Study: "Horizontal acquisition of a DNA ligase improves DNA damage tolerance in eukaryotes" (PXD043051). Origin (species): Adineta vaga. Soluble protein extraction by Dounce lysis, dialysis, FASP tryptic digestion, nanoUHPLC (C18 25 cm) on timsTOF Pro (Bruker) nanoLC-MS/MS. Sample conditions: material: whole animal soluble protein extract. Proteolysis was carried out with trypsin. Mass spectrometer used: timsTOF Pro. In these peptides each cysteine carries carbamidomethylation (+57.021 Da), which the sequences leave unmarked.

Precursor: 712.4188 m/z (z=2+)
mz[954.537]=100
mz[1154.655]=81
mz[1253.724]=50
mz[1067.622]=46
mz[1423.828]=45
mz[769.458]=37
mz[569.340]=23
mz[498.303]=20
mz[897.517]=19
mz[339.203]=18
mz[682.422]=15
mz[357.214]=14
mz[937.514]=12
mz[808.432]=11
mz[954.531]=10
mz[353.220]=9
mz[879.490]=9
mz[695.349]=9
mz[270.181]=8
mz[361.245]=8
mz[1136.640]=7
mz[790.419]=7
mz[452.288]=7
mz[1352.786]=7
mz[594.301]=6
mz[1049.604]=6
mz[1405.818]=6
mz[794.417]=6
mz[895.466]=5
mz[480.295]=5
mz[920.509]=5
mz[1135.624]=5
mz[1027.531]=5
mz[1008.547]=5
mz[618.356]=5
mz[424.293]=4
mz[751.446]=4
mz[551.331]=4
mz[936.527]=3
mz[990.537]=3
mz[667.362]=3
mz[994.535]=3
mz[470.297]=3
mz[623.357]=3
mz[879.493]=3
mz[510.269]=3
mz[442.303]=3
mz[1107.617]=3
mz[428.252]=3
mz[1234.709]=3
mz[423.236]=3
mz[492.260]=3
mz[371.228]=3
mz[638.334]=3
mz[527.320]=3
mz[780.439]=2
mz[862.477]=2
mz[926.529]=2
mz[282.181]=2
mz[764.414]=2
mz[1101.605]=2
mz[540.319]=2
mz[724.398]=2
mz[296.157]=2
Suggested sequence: AVVSLGQSIAHTIK, confident
Formula: C63H110N18O19; Calculated monoisotopic mass: 1422.8195 Da; Precursor mass error: +2.5 ppm; Bonds covered: 11 of 13; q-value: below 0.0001; Measured neutral mass: 1422.823 Da
Assigned peaks: 954.537 y(9), 1154.655 y(11), 1253.724 y(12), 1067.622 y(10), 1423.828 precursor, 769.458 y(7), 569.340 y(5), 498.303 y(4), 897.517 y(8), 339.203 b(4)-H2O, 682.422 y(6), 357.214 b(4), 937.514 y(9)-NH3, 270.181 b(3), 361.245 y(3), 1136.640 y(11)-H2O, 452.288 b(5)-H2O, 1352.786 y(13), 1049.604 y(10)-H2O, 480.295 y(4)-H2O, 618.356 y(12)-H2O++, 751.446 y(7)-H2O, 551.331 y(5)-H2O, 936.527 y(9)-H2O, 470.297 b(5), 442.303 a(5), 423.236 internal-IAHT, 527.320 b(6), 926.529 b(10), 724.398 b(8)-H2O